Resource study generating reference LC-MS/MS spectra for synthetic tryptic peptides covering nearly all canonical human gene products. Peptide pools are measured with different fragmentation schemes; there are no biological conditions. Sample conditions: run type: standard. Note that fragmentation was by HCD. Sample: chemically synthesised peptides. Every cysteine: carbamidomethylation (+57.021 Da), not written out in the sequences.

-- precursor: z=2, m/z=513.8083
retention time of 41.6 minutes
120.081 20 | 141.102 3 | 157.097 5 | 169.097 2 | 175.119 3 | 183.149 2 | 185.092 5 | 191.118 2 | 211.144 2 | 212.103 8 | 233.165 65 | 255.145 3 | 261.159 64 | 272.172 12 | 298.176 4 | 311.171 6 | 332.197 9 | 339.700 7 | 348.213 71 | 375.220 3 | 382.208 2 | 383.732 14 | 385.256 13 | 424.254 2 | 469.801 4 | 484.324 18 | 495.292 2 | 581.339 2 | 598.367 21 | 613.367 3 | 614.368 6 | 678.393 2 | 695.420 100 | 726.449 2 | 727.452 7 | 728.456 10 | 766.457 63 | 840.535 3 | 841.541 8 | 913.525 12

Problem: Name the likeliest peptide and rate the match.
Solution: LFAPNVLPR
Confidence: 0.99

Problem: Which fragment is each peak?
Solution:
* 175.119 = y1 +R
* 272.172 = y2 +P
* 385.256 = y3 +L
* 484.324 = y4 +V
* 598.367 = y5 +N
* 695.420 = y6 +P
* 348.213 = y6^2
* 766.457 = y7 +A
* 383.732 = y7^2
* 913.525 = y8 +F
* 261.159 = b2 +LF
* 332.197 = b3 +A
* 255.145 = y2-NH3
* 581.339 = y5-NH3
* 678.393 = y6-NH3
* 339.700 = y6-NH3^2
* 375.220 = y7-NH3^2
* 233.165 = a2
* 141.102 = internal AP-CO
* 169.097 = internal AP
* 183.149 = internal LP-CO
* 211.144 = internal LP
* 212.103 = internal PN
* 311.171 = internal PNV
* 382.208 = internal APNV
* 424.254 = internal PNVL
* 120.081 = F immonium

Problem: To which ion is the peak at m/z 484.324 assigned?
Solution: m/z 484.324 is identified as y4, representing the last 4 residues (VLPR), charge 1+.